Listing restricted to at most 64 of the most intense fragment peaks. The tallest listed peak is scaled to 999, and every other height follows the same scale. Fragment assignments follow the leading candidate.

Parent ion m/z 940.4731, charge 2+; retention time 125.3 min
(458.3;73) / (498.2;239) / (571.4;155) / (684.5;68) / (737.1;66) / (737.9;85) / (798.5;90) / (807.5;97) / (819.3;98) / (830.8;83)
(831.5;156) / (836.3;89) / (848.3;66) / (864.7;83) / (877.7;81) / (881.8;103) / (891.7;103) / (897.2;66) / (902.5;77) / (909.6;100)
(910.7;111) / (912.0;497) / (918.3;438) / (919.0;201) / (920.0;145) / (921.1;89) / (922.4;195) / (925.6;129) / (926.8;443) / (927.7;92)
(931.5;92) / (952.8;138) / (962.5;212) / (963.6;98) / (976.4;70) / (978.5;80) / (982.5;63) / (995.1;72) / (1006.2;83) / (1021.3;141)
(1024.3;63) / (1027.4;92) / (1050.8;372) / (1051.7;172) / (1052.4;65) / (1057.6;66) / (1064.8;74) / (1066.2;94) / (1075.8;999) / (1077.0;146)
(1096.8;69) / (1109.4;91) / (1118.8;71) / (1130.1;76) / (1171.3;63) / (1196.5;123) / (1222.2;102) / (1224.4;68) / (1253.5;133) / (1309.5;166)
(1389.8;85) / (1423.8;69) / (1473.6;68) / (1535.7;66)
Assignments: 918.3 -> y6, 1196.5 -> y8 +YD, 1309.5 -> y9 +L, 1535.7 -> y11 +LL, 458.3 -> b2 +[TMT6plex]-DL, 571.4 -> b3 +L, 684.5 -> b4 +L, 962.5 -> b6 +YD, 931.5 -> prec-H2O^2, 963.6 -> b6 isotope
Sequence: [TMT6plex]-DLLLYDC[Nethylmaleimide]MPWTR
Chance of being right: 90%
Modified residues: a TMT 6/10/11-plex tag on the N-terminus and N-ethylmaleimide on C7 | Theoretical neutral mass: 1878.9211 Da | Matched intensity: 17% | Bond coverage: 5 of 11 | Source protein: Beta-2-syntrophin (Sntb2, Q61235) | Position in protein: 336-347 | Organism: Mus musculus | Observed mass: 1878.932 Da | Order not shown by the fragments: Y5-D6, C7-R12

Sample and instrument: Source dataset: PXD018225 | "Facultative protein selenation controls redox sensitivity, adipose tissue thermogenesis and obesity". Sample organism: Mus musculus. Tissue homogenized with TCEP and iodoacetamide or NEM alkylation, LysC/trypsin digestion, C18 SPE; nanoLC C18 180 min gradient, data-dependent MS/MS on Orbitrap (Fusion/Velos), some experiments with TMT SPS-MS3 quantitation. Protein digestion was performed with trypsin. Acquired on LTQ Orbitrap Velos with CID. Fragments were measured at unit resolution, so match them within 0.5 m/z.